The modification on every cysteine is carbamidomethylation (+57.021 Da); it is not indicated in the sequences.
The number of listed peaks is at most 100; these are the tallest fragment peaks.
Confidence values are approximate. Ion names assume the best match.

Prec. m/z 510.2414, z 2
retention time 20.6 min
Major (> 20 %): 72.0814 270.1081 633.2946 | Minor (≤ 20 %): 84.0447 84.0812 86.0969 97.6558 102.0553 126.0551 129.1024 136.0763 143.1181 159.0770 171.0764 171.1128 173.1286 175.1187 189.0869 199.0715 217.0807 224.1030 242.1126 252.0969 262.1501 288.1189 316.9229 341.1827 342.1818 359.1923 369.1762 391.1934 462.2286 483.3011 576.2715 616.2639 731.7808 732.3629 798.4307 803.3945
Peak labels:
y1 175.1187
y6 732.3629
y7 803.3945
b2 217.0807
b3 288.1189
b2-18 199.0715
b3-18 270.1081
a2 189.0869
imm(E-18) 84.0447
imm(K-17) 84.0812
imm(E) 102.0553
Match: TDAKNGEER
ID confidence: fairly confident, 90%
Modified residues: none; Molecular formula: C39H66N14O18; Calculated monoisotopic mass: 1018.4680 Da; Intensity explained: 29%; Bonds covered: 3 of 8; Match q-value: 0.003; Precursor neutral mass: 1018.468 Da; Order taken from the database: T1-D2, K4-E8

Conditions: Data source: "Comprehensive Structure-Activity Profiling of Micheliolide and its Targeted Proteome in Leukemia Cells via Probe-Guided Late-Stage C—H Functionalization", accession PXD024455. The sample was sourced from Homo sapiens. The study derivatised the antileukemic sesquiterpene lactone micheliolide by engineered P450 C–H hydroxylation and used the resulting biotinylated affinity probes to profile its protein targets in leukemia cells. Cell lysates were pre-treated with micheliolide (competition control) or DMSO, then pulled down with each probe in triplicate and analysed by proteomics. Sample conditions: strain: M9-ENL1; material: cell lysate; extract: neutravidin pull-down with biotinylated micheliolide probe. Enzymatic digestion was performed using trypsin. Mass spectrometer: Q Exactive Plus. Fragmentation method: HCD.